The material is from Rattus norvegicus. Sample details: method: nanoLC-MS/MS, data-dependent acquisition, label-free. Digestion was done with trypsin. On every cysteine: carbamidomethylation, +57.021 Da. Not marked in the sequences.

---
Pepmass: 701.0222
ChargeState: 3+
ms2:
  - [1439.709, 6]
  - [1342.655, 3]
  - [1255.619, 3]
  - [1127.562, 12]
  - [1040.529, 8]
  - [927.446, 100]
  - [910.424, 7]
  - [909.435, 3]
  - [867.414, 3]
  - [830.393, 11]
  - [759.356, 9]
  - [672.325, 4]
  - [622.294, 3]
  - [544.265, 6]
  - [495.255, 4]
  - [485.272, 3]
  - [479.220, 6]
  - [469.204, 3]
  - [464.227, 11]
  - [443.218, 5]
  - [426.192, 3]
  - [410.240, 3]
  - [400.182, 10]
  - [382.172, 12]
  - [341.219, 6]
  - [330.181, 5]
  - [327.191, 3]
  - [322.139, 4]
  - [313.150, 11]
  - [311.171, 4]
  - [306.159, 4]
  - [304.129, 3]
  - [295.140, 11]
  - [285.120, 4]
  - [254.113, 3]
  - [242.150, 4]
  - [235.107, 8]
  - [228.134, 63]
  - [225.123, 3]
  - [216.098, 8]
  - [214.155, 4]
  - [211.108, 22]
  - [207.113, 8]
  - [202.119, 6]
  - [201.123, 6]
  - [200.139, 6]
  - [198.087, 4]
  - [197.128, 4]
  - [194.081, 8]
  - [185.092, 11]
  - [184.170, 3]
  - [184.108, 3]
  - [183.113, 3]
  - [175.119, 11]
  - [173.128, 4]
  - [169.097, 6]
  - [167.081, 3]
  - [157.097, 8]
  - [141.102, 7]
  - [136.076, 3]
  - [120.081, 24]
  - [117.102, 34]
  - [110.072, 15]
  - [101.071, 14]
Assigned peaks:
- y8, 927.446
- b2, 228.134
- immonium F, 120.081
- b2-NH3, 211.108
- immonium H, 110.072
- immonium Q, 101.071
- y10, 1127.562
- y8 2+, 464.227
- internal PSQ, 313.150
- y1, 175.119
- internal PSQ-H2O, 295.140
- y7, 830.393
- internal SP, 185.092
- internal SPSQ, 400.182
- y6, 759.356
- internal SF-CO, 207.113
- y9, 1040.529
- internal SP-CO, 157.097
- internal SF, 235.107
- internal SQ, 216.098
- y8-NH3, 910.424
- internal PA-CO, 141.102
- y13, 1439.709
- internal LS, 201.123
- b3, 341.219
- a2, 200.139
- internal PA, 169.097
- y4, 544.265
- y3, 443.218
- y2, 306.159
- internal SQ-H2O, 198.087
- internal LS-CO, 173.128
- y5, 672.325
- internal QL, 242.150
- internal SFS, 322.139
- internal QL-CO, 214.155
- y3-NH3, 426.192
- internal SP-H2O, 167.081
- y8-H2O, 909.435
- internal LS-H2O, 183.113
- internal SFS-H2O, 304.129
- y11, 1255.619
- y12, 1342.655
- b4-H2O, 410.240
- internal PASQTH, 622.294
Rank 1: VQLSFSPSQSLPASQTHMR
Confidence: 99%
Molecular formula: C90H145N27O29S
Theoretical neutral mass: 2100.0422 Da
Mass error: +1.2 ppm
Matched intensity: 81%
Backbone bonds with an ion: 15 of 18
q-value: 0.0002
From protein: Murinoglobulin 1 like 1 (Mug5, A0A8I5Y1T7)
Position in protein: 557-575
Species: Rattus norvegicus
Measured neutral mass: 2100.045 Da
Stretches of unproven order: V1-Q2, S4-S6